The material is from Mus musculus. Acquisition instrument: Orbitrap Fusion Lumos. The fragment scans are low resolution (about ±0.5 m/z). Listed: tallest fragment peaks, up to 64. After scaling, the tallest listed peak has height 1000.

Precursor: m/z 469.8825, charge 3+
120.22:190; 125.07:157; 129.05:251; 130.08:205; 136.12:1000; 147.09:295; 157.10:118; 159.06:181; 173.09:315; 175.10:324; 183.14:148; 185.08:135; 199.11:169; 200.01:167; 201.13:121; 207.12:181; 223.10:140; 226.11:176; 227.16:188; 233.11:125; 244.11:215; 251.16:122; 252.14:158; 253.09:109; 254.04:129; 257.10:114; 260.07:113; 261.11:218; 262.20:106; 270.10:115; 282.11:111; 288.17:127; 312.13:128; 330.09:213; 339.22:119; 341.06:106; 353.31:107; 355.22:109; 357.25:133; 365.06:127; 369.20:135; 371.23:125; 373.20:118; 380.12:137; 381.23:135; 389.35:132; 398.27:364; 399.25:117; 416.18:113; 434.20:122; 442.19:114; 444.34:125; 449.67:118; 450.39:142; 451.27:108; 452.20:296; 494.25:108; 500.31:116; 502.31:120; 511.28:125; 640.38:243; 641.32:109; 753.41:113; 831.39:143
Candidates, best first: {"S[+79.9663]MENLIELHNK": "99%"}
Chemical formula: C56H95N16O22PS
Monoisotopic mass: 1406.6265 Da
Precursor error: -0.6 ppm
Explained intensity: 17%
Cleavages seen: 6 of 10
Protein's organism: Mus musculus
Neutral mass: 1406.626 Da
Marked peaks:
147.09,y1
261.11,y2
398.27,y3
511.28,y4
640.38,y5
753.41,y6
330.09,b3-98
399.25,y3 isotope
641.32,y5 isotope